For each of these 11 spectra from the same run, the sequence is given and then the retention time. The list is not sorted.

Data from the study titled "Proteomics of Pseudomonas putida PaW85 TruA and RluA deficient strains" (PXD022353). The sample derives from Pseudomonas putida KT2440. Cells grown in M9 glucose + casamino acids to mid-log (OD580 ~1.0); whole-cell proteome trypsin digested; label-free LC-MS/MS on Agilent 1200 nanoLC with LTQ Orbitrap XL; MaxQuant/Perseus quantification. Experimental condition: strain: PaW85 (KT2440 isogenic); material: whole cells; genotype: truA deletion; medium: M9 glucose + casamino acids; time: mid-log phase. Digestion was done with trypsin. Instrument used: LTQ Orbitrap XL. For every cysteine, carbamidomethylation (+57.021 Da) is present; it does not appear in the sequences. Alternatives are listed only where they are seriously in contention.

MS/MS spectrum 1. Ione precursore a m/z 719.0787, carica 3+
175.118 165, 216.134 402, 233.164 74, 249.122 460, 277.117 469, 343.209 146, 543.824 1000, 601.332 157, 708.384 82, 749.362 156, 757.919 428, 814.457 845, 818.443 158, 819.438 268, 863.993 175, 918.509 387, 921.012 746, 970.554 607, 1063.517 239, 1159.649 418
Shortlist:
1. SKVNVLVVDDAPFIRDLVR - 99%
Matched peaks: y9(2+) 543.824 | y14(2+) 814.457 | y16(2+) 921.012 | y17(2+) 970.554 | y13(2+) 757.919 | b2 216.134 | y15(2+) 863.993 | y1 175.118 | y10(2+) 601.332 | y12(2+) 708.384
RT: 200.5 min

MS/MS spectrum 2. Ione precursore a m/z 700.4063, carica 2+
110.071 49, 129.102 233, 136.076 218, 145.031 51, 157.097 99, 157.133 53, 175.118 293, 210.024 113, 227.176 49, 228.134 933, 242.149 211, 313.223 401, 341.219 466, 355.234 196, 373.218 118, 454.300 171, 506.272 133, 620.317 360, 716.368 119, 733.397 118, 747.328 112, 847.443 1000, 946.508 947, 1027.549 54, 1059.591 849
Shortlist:
1. VGAILVNINPAYR - 99%
Matched peaks: y7 847.443 | y8 946.508 | b3 228.134 | y9 1059.591 | b4 341.219 | a4 313.223 | y5 620.317 | y1 175.118 | a2 129.102 | immonium Y 136.076 | int GAI 242.149 | int GAIL 355.234 | b5 454.300 | y4 506.272 | y6-NH3 716.368 | y6 733.397 | b2 157.097 | int IL 227.176
RT: 156.6 min

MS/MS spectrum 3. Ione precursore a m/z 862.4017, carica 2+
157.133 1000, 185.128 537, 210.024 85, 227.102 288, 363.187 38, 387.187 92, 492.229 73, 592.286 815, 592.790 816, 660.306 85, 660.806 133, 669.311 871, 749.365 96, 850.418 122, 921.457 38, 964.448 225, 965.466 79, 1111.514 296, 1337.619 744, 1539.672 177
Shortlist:
1. AISDPEFNTGTVETDK - 99%
Matched peaks: a2 157.133 | y12(2+) 669.311 | y12 1337.619 | b2 185.128 | y10 1111.514 | int PE 227.102 | y9 964.448 | y14 1539.672 | y12-NH3(2+) 660.806 | y8 850.418 | y7 749.365 | b4 387.187 | y12-H2O(2+) 660.306 | y4 492.229 | y3 363.187
RT: 106.3 min

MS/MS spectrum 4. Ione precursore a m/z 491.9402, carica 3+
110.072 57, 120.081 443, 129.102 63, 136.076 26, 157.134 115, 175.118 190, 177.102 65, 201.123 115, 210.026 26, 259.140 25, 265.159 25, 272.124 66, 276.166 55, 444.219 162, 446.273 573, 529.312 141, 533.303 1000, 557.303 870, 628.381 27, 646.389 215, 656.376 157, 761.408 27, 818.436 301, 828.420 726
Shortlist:
1. TRDAIVGDLSGLTR - 99%
Matched peaks: y5 533.303 | b5 557.303 | b8 828.420 | y4 446.273 | y8 818.436 | y6 646.389 | y1 175.118 | b4 444.219 | b6 656.376 | a5 529.312 | int LS 201.123 | int VGD 272.124 | y2 276.166 | y6-H2O 628.381 | y7 761.408 | y2-NH3 259.140
RT: 135.3 min

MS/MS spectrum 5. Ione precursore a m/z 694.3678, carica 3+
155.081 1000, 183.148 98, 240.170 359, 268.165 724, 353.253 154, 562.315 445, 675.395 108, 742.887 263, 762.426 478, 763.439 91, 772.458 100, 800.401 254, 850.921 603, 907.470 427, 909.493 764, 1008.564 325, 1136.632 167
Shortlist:
1. GPILTDSGGFQVFSLGAMRK - 99%
Matched peaks: b2 155.081 | y8 909.493 | b3 268.165 | y16(2+) 850.921 | y7 762.426 | y5 562.315 | y17(2+) 907.470 | a3 240.170 | y9 1008.564 | y14(2+) 742.887 | y15(2+) 800.401 | y10 1136.632 | y6 675.395
RT: 194.9 min

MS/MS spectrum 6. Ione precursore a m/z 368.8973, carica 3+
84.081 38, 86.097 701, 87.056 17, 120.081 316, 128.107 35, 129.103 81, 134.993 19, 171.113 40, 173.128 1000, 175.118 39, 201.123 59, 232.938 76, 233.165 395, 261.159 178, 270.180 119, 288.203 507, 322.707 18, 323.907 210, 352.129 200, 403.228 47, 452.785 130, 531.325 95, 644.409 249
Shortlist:
1. SIFIIKDIR - 99%
Matched peaks: a2 173.128 | immonium L/I 86.097 | y2 288.203 | int IF-CO 233.165 | immonium F 120.081 | y5 644.409 | int IF 261.159 | y7(2+) 452.785 | y4 531.325 | b2 201.123 | y3 403.228 | y1 175.118 | immonium K-NH3 84.081 | y5(2+) 322.707
RT: 142.9 min

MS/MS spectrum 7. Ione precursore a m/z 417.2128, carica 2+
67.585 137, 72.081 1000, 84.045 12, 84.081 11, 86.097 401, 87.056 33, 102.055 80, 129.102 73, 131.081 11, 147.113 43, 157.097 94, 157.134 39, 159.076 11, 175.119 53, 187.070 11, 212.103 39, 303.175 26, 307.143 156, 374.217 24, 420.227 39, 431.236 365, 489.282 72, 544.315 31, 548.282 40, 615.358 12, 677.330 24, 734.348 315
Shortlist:
1. VGEQICK - 99%
Matched peaks: immonium V 72.081 | immonium L/I 86.097 | y6 734.348 | y2 307.143 | b2 157.097 | immonium E 102.055 | a2 129.102 | y1 147.113 | y4 548.282 | y3 420.227 | y5 677.330 | immonium E-H2O 84.045 | immonium K-NH3 84.081 | int GE 187.070 | int GE-CO 159.076
RT: 37.0 min

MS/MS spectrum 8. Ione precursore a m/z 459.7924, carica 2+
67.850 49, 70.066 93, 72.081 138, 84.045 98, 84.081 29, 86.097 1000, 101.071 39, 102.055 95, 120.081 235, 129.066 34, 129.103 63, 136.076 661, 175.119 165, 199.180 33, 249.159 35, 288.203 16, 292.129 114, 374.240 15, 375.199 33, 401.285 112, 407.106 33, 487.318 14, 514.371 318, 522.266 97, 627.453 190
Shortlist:
1. AGYLLLLR - 99%
Matched peaks: immonium L/I 86.097 | immonium Y 136.076 | y4 514.371 | y5 627.453 | y1 175.119 | b3 292.129 | y3 401.285 | a2 101.071 | b2 129.066 | y2 288.203
RT: 176.7 min

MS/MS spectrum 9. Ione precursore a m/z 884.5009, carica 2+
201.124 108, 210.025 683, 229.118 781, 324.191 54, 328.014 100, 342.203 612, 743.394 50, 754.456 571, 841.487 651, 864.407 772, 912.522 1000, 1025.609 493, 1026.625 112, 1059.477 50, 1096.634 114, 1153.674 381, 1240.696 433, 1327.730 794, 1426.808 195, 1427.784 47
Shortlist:
1. EVIVSSGAIASPQLLQR - 99%
Matched peaks: y8 912.522 | y13 1327.730 | b2 229.118 | y7 841.487 | b3 342.203 | y6 754.456 | y9 1025.609 | y12 1240.696 | y11 1153.674 | y14 1426.808 | y10 1096.634 | a2 201.124 | b3-H2O 324.191 | b8 743.394
RT: 151.3 min

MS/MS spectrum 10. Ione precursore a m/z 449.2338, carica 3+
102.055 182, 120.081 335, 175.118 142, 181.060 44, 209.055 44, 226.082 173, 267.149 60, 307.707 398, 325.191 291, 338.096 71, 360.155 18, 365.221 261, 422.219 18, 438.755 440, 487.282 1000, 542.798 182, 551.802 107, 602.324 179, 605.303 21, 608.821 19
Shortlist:
1. ENEPFDVALRR - 99%
Matched peaks: y8(2+) 487.282 | y7(2+) 438.755 | y5(2+) 307.707 | immonium F 120.081 | y8(3+) 325.191 | y6(2+) 365.221 | a1 102.055 | y9-H2O(2+) 542.798 | b2-H2O 226.082 | y1 175.118 | y9(2+) 551.802 | y10(2+) 608.821 | int PFD 360.155
RT: 115.8 min

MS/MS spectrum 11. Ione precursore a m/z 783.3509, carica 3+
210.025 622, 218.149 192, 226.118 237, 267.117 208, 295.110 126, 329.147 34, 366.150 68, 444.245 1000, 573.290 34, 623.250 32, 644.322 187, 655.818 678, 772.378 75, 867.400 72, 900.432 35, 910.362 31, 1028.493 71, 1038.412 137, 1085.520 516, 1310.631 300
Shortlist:
1. MYAEQSAEQPQGGAQQAEPEAK - 99%
Matched peaks: y4 444.245 | y13(2+) 655.818 | y11 1085.520 | y13 1310.631 | int QP 226.118 | a2 267.117 | y2 218.149 | y6 644.322 | b9 1038.412 | b2 295.110 | y7 772.378 | y10 1028.493 | b3 366.150 | y8 900.432 | y5 573.290 | int AEQ 329.147 | b5 623.250 | b8 910.362
RT: 65.7 min